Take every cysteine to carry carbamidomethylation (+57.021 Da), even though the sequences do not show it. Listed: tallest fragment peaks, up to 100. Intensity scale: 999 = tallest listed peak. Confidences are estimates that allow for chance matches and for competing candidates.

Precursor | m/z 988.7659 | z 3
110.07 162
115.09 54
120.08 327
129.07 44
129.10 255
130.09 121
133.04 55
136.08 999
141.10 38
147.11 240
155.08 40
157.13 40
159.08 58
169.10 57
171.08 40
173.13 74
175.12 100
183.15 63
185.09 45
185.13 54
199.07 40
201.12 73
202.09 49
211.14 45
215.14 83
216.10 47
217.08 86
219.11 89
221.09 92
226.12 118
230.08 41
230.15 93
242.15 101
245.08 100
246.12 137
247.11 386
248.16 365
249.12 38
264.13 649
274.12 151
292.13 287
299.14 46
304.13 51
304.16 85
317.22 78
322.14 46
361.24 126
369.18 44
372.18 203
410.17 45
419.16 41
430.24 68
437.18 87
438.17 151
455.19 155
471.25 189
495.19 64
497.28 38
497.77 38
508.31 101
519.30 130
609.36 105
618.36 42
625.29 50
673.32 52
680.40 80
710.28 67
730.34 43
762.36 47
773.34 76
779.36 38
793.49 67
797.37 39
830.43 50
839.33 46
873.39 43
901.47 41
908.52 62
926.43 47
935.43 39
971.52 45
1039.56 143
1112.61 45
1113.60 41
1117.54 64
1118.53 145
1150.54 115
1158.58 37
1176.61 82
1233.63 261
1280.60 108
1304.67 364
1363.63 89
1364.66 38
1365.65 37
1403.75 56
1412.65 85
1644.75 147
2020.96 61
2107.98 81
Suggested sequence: QYYGTDESGDDDNTVAGHMDLATFITK
Posterior probability: 99%
Not ruled out: none close
Theoretical neutral mass: 2963.2767 Da; Error: -0.3 ppm; Backbone bonds with an ion: 17 of 26; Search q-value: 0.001; From protein: SFRICE_000812 (LOC118262944, A0A2H1VHQ7); Position in protein: 105-131; Protein's organism: Spodoptera frugiperda; Measured neutral mass: 2963.276 Da; Order taken from the database: Q1-Y2, G4-E7, G9-T14
Fragment matches: 136.08 imm. Y; 264.13 a2; 248.16 y2; 1304.67 y12; 120.08 imm. F; 292.13 b2; 1233.63 y11; 129.10 y1-H2O; 147.11 y1; 110.07 imm. H; 455.19 b3; 438.17 b3-NH3; 274.12 b2-H2O; 1039.56 y9; 361.24 y3; 130.09 y1-NH3; 609.36 y5; 508.31 y4; 245.08 internal-DE; 230.15 y2-H2O; 221.09 internal-YG; 437.18 b3-H2O; 217.08 internal-TD; 215.14 internal-IT; 1176.61 y10; 2107.98 y20; 680.40 y6; 173.13 internal-TV-CO; 201.12 internal-TV; 710.28 b6-H2O; 793.49 y7; 495.19 b4-NH3; 908.52 y8; 2020.96 y19; 159.08 internal-GT; 1403.75 y13; 185.13 internal-LA; 304.13 internal-YGT-H2O; 216.10 internal-NT; 322.14 internal-YGT; 839.33 b7-H2O; 129.07 internal-AG; 230.08 internal-DN; 157.13 internal-LA-CO; 199.07 internal-TD-H2O; 249.12 internal-TF; 1158.58 y10-H2O

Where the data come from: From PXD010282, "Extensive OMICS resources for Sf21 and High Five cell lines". Species in the dataset: Spodoptera frugiperda and Trichoplusia ni. Sample details: strain: Sf21; material: cells; extract: tryptic peptides, high pH reversed-phase prefractionated; method: MaxQuant Andromeda peak list, HCD FTMS. Protease for the digest: trypsin. Fragment peaks have been charge-reduced to 1+ wherever their charge could be determined.